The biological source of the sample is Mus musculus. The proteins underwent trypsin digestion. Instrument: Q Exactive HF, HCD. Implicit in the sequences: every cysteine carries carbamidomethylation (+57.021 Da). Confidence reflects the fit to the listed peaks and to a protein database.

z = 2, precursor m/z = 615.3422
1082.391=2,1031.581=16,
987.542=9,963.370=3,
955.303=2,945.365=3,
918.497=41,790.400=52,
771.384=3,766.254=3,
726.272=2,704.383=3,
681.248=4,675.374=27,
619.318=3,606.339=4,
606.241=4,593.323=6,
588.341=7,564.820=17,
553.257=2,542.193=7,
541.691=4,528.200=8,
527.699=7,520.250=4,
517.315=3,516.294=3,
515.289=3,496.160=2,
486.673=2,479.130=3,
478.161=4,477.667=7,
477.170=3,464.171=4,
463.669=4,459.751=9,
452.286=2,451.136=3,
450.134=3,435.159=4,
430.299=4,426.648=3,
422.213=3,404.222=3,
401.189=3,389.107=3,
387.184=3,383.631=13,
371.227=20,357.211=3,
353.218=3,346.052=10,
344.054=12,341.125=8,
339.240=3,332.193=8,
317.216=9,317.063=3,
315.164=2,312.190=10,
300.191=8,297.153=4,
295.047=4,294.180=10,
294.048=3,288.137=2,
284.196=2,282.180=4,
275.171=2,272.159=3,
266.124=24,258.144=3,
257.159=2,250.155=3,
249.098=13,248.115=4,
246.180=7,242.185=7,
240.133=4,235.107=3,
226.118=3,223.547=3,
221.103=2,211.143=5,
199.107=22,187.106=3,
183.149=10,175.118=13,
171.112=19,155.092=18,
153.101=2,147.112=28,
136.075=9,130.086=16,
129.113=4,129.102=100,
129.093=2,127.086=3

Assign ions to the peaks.
790.400 y7, 918.497 y8, 675.374 y6, 199.107 b2, 171.112 a2, 564.820 y10++, 1031.581 y9, 175.118 y1, 294.180 b3-H2O, 312.190 b3, 459.751 y8++, 588.341 y5, 606.339 parent-H2O++, 129.113 imm R, 404.222 y3, 272.159 internal SAI, 387.184 internal DSAI, 516.294 y9++, 357.211 internal LKD, 339.240 internal PLK, 284.196 a3

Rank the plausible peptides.
TPLKDSAITQR [99%]

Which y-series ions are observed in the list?
y1, y3, y5, y6, y7, y8, y9 and y10.

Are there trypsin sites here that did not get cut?
Uncut after K4; total 1.